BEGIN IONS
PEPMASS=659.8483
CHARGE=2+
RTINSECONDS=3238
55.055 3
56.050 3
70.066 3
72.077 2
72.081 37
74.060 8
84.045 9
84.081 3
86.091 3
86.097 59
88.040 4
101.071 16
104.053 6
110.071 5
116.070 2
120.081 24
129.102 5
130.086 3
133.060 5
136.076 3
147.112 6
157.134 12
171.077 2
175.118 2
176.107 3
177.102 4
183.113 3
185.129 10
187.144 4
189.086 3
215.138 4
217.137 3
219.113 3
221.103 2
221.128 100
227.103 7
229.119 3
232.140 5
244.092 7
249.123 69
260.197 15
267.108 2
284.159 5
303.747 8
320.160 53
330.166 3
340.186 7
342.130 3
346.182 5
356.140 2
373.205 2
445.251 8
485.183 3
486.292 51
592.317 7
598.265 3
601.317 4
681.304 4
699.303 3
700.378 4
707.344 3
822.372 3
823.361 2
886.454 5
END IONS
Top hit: TFALGEVDPELK (confidence 99%)
Molecular formula: C60H95N13O20
Calculated monoisotopic mass: 1317.6816 Da
Bonds covered: 8 of 11
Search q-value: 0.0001
Order taken from the database: T1-F2, G5-E6, P9-E10
Peak assignments: 147.112 = y1 | 260.197 = y2 | 486.292 = y4 | 601.317 = y5 | 700.378 = y6 | 886.454 = y8 | 249.123 = b2 | 320.160 = b3 | 129.102 = y1-18 | 130.086 = y1-17 | 74.060 = a1 | 221.128 = a2 | 157.134 = internal AL-28 | 185.129 = internal AL | 219.113 = internal FA | 227.103 = internal PE | 229.119 = internal EV | 340.186 = internal PEL | 342.130 = internal DPE | 70.066 = imm. P | 72.081 = imm. V | 84.045 = imm. E-18 | 84.081 = imm. K-17 | 86.097 = imm. L/I | 88.040 = imm. D | 120.081 = imm. F

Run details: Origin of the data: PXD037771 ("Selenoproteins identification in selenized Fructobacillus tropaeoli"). Sample organism: Fructobacillus tropaeoli. The sample: strain: CRL 2034; material: cell-free extract; medium: MRSf; time: 24 h growth; extract: size-exclusion chromatography selenium peak fraction, trypsin digest. Peptides were generated by digestion with trypsin. Which instrument and fragmentation? Q Exactive HF and HCD.